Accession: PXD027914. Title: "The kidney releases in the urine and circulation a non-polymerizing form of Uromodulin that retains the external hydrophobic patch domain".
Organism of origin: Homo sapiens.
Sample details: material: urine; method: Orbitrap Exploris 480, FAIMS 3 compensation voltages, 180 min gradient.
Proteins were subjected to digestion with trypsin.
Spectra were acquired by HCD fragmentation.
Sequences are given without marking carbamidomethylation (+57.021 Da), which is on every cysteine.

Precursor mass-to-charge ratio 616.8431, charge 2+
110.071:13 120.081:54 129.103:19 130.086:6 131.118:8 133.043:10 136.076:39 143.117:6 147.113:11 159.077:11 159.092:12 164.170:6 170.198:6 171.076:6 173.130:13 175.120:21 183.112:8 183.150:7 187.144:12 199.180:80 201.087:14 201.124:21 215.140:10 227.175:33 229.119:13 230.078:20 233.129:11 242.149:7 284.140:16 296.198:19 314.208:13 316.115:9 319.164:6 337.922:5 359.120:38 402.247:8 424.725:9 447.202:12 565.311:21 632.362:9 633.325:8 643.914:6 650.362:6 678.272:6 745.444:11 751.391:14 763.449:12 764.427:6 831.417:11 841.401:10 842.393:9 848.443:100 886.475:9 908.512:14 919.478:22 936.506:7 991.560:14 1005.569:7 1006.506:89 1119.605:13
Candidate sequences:
- LLSAPWYLNR	99%
Mass error: +0.2 ppm | Explained intensity: 58% | Protein match: Beta-hexosaminidase subunit alpha (HEXA, P06865) | Cleavage: one end was not made by the enzyme | Order not shown by the fragments: L8-N9
What each peak is: {"imm(Y)": 136.076, "int SA": 159.077, "imm(W)": 159.092, "int LS-CO": 173.130, "y1+": 175.120, "int LS-H2O": 183.112, "a2+": 199.180, "int LS": 201.124, "b2+": 227.175, "int PW": 284.140, "b3-H2O+": 296.198, "b3+": 314.208, "y3+": 402.247, "y6++": 424.725, "int PWY": 447.202, "y4+": 565.311, "b6-H2O+": 650.362, "y5+": 751.391, "y6-NH3+": 831.417, "y6+": 848.443, "y7+": 919.478, "y8+": 1006.506, "y9+": 1119.605}